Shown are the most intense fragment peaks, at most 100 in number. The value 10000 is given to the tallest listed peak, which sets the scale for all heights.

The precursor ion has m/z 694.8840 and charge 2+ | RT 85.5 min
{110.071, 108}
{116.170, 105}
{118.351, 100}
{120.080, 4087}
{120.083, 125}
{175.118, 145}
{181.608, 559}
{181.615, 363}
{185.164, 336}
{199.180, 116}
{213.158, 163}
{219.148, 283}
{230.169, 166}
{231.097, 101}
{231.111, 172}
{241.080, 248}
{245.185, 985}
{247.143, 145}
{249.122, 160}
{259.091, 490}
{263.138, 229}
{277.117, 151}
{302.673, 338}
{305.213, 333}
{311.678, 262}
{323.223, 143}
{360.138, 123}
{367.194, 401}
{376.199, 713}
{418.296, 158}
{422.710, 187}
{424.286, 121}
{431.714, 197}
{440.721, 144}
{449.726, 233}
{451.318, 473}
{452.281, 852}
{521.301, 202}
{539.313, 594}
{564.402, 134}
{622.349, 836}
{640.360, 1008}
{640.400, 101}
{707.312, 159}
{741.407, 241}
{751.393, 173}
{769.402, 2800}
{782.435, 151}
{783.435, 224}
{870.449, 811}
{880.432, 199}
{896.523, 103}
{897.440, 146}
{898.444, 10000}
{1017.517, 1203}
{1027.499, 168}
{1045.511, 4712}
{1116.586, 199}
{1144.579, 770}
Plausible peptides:
#1 [+304.2071]-FSTEEFVLL (confidence 99%)
Modifications: a TMTpro tag on the N-terminus; Calculated mass: 1387.7560 Da; Mass error: -1.8 ppm; Share of listed intensity explained: 83%; Source protein: Cysteine protease ATG4C (ATG4C, Q96DT6); Position in protein: 450-458; Species: Homo sapiens; Residues the ladder does not order: none
Peak identities: imm F 120.080, internal-VL-CO 185.164, internal-VL 213.158, internal-FV-CO 219.148, internal-TE 231.097, internal-EE-H2O 241.080, y2 245.185, internal-FV 247.143, internal-EF-CO 249.122, internal-EE 259.091, internal-EF 277.117, whole tag 305.213, internal-TEE 360.138, a1 424.286, b1 452.281, b2-H2O 521.301, b2 539.313, b3-H2O 622.349, b3 640.360, a4 741.407, b4-H2O 751.393, b4 769.402, a5 870.449, b5-H2O 880.432, b5 898.444, a6 1017.517, b6-H2O 1027.499, b6 1045.511, a7 1116.586, b7 1144.579

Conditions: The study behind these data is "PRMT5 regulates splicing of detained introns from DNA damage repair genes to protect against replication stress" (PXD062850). Sampled organism(s): Homo sapiens. Experimental condition: material: Merkel cell carcinoma cells. The peptides come from proteins digested with trypsin. The instrument in this experiment was Orbitrap Eclipse; ions were fragmented by HCD.